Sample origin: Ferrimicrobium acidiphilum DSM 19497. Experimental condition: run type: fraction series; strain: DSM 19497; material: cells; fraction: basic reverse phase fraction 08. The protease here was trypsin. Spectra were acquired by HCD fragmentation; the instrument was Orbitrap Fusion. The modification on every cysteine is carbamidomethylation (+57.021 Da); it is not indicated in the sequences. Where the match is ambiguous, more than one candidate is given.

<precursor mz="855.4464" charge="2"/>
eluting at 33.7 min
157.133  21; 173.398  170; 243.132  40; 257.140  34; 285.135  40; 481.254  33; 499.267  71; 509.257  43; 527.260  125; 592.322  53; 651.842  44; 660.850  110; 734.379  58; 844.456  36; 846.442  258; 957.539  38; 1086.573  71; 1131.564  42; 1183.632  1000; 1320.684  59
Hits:
1. EIFHPELGQEILER	good, 90%
Modifications: none
Elemental formula: C77H120N20O24
Mass error: -0.1 ppm
Backbone bonds with an ion: 6 of 13
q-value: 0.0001
Protein: Translation initiation factor IF-3 (infC, A0A0D8FSS1)
Location: 109-122
Species: Ferrimicrobium acidiphilum
Peak labels: 844.456 y7, 957.539 y8, 1086.573 y9, 1183.632 y10, 592.322 y10(2+), 1320.684 y11, 660.850 y11(2+), 734.379 y12(2+), 243.132 b2, 527.260 b4, 651.842 y11-H2O(2+), 509.257 b4-H2O, 499.267 a4, 846.442 parent-H2O(2+), 257.140 internal-FH-CO, 285.135 internal-FH